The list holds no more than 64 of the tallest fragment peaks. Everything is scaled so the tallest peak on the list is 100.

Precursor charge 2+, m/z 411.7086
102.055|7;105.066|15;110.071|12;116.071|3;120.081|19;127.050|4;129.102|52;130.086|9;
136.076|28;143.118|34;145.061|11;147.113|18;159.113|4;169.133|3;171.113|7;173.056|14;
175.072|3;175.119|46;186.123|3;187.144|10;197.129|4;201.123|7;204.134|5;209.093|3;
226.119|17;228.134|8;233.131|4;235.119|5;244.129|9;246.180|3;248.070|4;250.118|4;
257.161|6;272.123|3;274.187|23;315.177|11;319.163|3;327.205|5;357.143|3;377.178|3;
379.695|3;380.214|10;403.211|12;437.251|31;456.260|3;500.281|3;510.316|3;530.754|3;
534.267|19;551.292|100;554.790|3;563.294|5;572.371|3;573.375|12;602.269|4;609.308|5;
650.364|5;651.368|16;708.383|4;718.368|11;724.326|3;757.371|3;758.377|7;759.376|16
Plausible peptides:
* DGVNYVR (98%)
Elemental formula: C35H55N11O12 | Theoretical neutral mass: 821.4032 Da | Share of listed intensity explained: 41% | Protein match: Aldose 1-epimerase (Galml1, Q8MR63) | Order not shown by the fragments: D1-G2
Assigned peaks: 136.076 imm(Y), 145.061 a2+, 173.056 b2+, 175.119 y1+, 244.129 a3+, 257.161 y2-NH3+, 272.123 b3+, 274.187 y2+, 437.251 y3+, 534.267 y4-NH3+, 551.292 y4+, 650.364 y5+

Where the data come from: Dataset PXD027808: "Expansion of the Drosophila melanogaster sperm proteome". Species: Drosophila melanogaster. Digested with trypsin. Measured on Q Exactive.